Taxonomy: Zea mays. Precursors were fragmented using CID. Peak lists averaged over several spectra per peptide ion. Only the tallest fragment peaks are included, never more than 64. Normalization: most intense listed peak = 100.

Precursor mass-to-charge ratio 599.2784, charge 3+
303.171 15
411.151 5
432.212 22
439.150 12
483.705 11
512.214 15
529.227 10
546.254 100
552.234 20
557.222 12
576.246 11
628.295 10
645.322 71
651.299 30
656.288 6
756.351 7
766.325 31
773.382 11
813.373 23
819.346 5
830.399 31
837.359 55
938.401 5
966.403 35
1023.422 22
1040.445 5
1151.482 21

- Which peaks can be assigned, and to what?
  {"y3+": 303.171, "y4+": 432.212, "y5+": 546.254, "y6+": 645.322, "y7+": 773.382, "y8+": 830.399, "b4+": 439.150, "b5+": 552.234, "b6+": 651.299, "b7+": 766.325, "b8+": 837.359, "b9+": 966.403, "b9++": 483.705, "b10+": 1023.422, "b10++": 512.214, "b11+": 1151.482, "b11++": 576.246, "y5-NH3+": 529.227, "y6-NH3+": 628.295, "y7-NH3+": 756.351, "y8-NH3+": 813.373, "b8-H2O+": 819.346, "a4+": 411.151, "a9+": 938.401}

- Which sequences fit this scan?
  1) DDAHLVDAEGQVNEAGR (0.99)

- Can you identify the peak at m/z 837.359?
  m/z 837.359 is labelled b8+, which refers to the first 8 residues (DDAHLVDA), charge 1+.

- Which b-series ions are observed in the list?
  b4, b5, b6, b7, b8, b9, b10 and b11.

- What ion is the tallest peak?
  Identity of m/z 546.254: y5+ - the last 5 residues (NEAGR), charge 1+.